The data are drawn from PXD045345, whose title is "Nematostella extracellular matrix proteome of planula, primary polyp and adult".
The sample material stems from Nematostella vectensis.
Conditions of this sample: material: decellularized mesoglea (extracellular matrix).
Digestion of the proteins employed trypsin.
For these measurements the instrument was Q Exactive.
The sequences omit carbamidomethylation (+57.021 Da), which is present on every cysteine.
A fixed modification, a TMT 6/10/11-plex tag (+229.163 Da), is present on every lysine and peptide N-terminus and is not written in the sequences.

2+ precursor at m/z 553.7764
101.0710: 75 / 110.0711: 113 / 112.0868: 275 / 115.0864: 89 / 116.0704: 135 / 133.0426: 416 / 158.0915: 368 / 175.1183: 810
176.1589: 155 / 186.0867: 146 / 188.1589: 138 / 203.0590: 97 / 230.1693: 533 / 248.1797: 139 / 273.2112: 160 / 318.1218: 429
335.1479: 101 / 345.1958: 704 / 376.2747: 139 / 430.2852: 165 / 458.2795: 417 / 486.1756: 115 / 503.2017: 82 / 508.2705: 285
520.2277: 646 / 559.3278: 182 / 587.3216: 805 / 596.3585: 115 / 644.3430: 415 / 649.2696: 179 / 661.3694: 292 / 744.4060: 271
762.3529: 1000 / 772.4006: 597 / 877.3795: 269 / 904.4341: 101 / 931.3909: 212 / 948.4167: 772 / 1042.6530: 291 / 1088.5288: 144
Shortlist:
- DLEGQCR: confident
Mods: only the fixed ones | Formula: C41[13C]4H76N13[15N]O16S | Calculated mass: 1105.5389 Da | Share of listed intensity explained: 70% | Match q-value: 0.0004
Annotated peaks: 101.07 is Q immonium, 112.09 is R-NH3 immonium, 133.04 is C(cam) immonium, 158.09 is y1-NH3, 175.12 is y1, 186.09 is int GQ, 230.17 is whole tag, 318.12 is y2-NH3, 335.15 is y2, 345.20 is b1, 430.29 is a2, 458.28 is b2, 503.20 is y4-NH3, 520.23 is y4, 559.33 is a3, 587.32 is b3, 644.34 is b4, 649.27 is y5, 744.41 is a5, 762.35 is y6, 772.40 is b5